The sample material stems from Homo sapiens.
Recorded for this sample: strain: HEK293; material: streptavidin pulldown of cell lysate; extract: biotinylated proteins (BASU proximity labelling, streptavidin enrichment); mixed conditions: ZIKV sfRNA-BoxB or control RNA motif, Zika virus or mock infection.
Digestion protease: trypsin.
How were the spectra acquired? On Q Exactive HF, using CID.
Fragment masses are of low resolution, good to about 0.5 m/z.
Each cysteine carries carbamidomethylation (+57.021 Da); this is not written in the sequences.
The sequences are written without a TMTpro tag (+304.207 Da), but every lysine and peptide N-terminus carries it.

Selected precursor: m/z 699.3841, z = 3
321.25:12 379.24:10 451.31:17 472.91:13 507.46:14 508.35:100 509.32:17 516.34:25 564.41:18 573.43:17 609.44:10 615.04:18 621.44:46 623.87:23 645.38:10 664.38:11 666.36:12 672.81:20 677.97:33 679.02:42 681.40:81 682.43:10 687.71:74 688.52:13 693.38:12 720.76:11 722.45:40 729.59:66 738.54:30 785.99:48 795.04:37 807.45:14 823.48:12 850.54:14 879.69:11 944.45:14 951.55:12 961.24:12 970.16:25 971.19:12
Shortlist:
1. WTSQHSNTQTLGK - 0.99
Molecular formula: C79[13C]14H148N22[15N]4O28; Theoretical neutral mass: 2095.1307 Da; Error: -0.1 ppm; Cleavages seen: 9 of 12; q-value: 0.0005; Organism: Homo sapiens; Neutral mass: 2095.130 Da; Residues the ladder does not order: W1-Q4
Assigned peaks: y1 +K (451.31); y2 +G (508.35); y3 +L (621.44); y4 +T (722.45); y5 +Q (850.54); y6 +T (951.55); y9²⁺ +HSN (645.38); b4 (807.45); b5 +H (944.45); b5²⁺ (472.91); b6²⁺ +S (516.34); b7²⁺ +N (573.43); b8²⁺ +T (623.87); b9²⁺ +Q (687.71); b10²⁺ +T (738.54); b11²⁺ +L (795.04); b12²⁺ +G (823.48); b6-H2O²⁺ (507.46); b8-H2O²⁺ (615.04); b9-H2O²⁺ (679.02); b10-H2O²⁺ (729.59); b11-H2O²⁺ (785.99); b7-H2O²⁺ or a2 (564.41); precursor-H2O³⁺ (693.38); y2+i (509.32)